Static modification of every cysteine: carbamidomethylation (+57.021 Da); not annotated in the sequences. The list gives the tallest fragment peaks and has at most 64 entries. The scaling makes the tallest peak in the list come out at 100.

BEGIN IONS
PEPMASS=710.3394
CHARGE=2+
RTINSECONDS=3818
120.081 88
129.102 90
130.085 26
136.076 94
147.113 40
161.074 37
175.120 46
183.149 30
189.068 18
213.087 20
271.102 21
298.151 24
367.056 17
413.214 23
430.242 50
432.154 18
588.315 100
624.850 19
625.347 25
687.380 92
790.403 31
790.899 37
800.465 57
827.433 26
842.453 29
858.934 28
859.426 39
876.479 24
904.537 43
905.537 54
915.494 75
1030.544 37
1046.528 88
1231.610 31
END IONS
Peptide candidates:
  GMGGAMDLVSAPGTR (99%)
Mods: none | Precursor mass error: -0.3 ppm | Backbone bonds with an ion: 8 of 14 | Neutral mass: 1418.664 Da | Stretches of unproven order: G1-M2, G3-A5, S10-A11, P12-T14
Explained peaks: 175.120 is y1 | 430.242 is y4 | 588.315 is y6 | 687.380 is y7 | 800.465 is y8 | 915.494 is y9 | 1046.528 is y10 | 1231.610 is y13 | 189.068 is b2 | 413.214 is y4-NH3 | 161.074 is a2

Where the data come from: The peptides result from digestion with trypsin. Acquired on Q Exactive HF.